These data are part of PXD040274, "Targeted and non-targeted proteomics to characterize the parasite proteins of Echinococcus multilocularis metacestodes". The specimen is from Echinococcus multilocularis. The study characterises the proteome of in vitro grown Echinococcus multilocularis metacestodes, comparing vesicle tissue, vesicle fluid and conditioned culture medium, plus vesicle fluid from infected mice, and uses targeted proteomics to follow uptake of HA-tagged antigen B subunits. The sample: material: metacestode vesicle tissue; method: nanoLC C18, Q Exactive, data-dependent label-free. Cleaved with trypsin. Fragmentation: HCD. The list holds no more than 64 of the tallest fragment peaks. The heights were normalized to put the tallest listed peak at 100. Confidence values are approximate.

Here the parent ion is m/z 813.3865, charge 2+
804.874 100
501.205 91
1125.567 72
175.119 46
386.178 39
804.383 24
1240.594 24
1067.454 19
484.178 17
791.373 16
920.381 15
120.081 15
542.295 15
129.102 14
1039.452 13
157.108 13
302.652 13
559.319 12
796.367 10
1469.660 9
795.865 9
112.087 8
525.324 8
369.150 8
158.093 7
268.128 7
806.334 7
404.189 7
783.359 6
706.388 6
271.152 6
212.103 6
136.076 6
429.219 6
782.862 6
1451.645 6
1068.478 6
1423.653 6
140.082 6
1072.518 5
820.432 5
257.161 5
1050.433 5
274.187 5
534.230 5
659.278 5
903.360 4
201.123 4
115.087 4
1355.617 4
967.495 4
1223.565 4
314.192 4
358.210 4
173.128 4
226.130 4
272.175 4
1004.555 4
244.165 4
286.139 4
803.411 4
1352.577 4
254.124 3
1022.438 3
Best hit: RNDDGTFNFPSTVR
Assignment confidence: firm
Alternatives: none close
Molecular formula: C69H104N22O24
Error: -0.6 ppm
Share of listed intensity explained: 82%
Species: Echinococcus multilocularis
Explained peaks: 112.087 is imm R-NH3; 120.081 is imm F; 157.108 is y1-H2O; 158.093 is y1-NH3; 173.128 is internal TV-CO; 175.119 is y1; 201.123 is internal TV; 254.124 is b2-NH3; 257.161 is y2-NH3; 268.128 is internal PST-H2O; 271.152 is b2; 274.187 is y2; 286.139 is internal PST; 358.210 is y3-NH3; 369.150 is b3-NH3; 386.178 is b3; 484.178 is b4-NH3; 501.205 is b4; 534.230 is b9++; 542.295 is y5-NH3; 559.319 is y5; 659.278 is b6; 706.388 is y6; 803.411 is y7-NH3; 804.383 is precursor-H2O++; 804.874 is precursor-NH3++; 806.334 is b7; 820.432 is y7; 903.360 is b8-NH3; 920.381 is b8; 967.495 is y8; 1039.452 is a9; 1050.433 is b9-NH3; 1067.454 is b9; 1125.567 is y10; 1223.565 is y11-NH3; 1240.594 is y11; 1352.577 is b12; 1355.617 is y12; 1423.653 is a13; 1451.645 is b13; 1469.660 is y13